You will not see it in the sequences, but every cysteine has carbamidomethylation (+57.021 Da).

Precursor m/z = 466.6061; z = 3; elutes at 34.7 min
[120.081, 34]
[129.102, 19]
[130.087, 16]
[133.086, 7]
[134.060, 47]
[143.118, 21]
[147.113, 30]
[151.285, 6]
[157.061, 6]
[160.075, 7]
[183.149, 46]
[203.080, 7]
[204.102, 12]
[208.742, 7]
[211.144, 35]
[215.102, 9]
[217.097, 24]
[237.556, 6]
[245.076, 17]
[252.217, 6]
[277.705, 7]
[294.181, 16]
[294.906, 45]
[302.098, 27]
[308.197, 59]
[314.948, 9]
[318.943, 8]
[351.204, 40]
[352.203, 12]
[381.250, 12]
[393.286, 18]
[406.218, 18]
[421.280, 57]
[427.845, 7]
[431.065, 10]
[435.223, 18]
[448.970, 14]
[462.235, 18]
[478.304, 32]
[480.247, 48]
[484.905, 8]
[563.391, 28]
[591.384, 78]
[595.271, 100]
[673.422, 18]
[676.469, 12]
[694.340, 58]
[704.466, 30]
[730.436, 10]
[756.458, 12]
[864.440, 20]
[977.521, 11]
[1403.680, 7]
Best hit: IPPIIGLVDEGFK
How sure: 98%
PTMs: none | Calculated mass: 1396.7966 Da | Explained intensity: 70% | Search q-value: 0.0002 | Order taken from the database: I1-P2
Ion assignments: 595.271 [y5] | 591.384 [b6] | 308.197 [b3] | 694.340 [y6] | 421.280 [b4] | 480.247 [y4] | 183.149 [a2] | 351.204 [y3] | 211.144 [b2] | 120.081 [F immonium] | 478.304 [internal-PPIIG] | 704.466 [b7] | 147.113 [y1] | 563.391 [a6] | 302.098 [internal-DEG] | 864.440 [y8] | 129.102 [y1-18] | 393.286 [a4] | 462.235 [y4-18] | 245.076 [internal-DE] | 294.181 [y2] | 130.087 [y1-17] | 381.250 [internal-PIIG] | 977.521 [y9] | 215.102 [internal-VD]

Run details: Apoplastic fluid or o-chlorophenol-extracted culture medium proteins (or gel pieces) reduced with TCEP, alkylated, Lys-C/trypsin digested, C18 desalted; flagellin digests extracted without trypsin. Nano-LC C18, Q Exactive DDA, HCD top10. Sample details: organism: Arabidopsis thaliana; strain: Columbia; material: native 2D gel piece of submerged culture medium; genotype: wild type; medium: B5 liquid medium with 1% sucrose; extract: in-gel Lys-C/trypsin digest. The protease used was trypsin. Run on Q Exactive, fragmented with HCD.